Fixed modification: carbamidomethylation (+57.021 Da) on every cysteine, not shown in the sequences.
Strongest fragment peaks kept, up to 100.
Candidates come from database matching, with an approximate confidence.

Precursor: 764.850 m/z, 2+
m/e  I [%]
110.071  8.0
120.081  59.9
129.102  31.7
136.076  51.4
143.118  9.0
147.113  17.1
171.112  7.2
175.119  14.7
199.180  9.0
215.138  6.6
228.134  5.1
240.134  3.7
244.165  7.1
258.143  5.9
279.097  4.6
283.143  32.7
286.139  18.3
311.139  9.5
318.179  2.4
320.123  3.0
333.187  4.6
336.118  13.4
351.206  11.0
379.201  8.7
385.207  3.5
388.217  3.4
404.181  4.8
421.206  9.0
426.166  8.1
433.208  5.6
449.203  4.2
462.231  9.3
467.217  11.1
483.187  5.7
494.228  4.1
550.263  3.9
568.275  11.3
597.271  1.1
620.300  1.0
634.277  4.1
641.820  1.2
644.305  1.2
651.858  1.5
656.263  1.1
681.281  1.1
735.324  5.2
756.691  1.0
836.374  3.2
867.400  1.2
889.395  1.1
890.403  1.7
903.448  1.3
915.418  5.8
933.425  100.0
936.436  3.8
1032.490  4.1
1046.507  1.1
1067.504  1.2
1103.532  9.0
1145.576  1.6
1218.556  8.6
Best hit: FYDGLPTTGDETGR [99%]
Formula: C66H97N17O25 | Matched intensity: 68% | Bond coverage: 10 of 13 | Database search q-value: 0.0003 | Measured neutral mass: 1527.685 Da | Order taken from the database: F1-Y2, G9-D10, T12-G13
Identified fragments:
mz,ion
120.081,immonium F
136.076,immonium Y
143.118,internal GL-CO
171.112,internal GL
175.119,y1
279.097,internal YD
283.143,a2
286.139,internal DGL
311.139,b2
333.187,y3
336.118,internal YDG
426.166,b3
449.203,internal YDGL
462.231,y4
467.217,y9++
483.187,b4
634.277,y6
735.324,y7
836.374,y8
915.418,y9-H2O
933.425,y9
1046.507,y10
1103.532,y11
1218.556,y12

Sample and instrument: The enzyme used for digestion was trypsin. The peptides were measured on Q Exactive HF.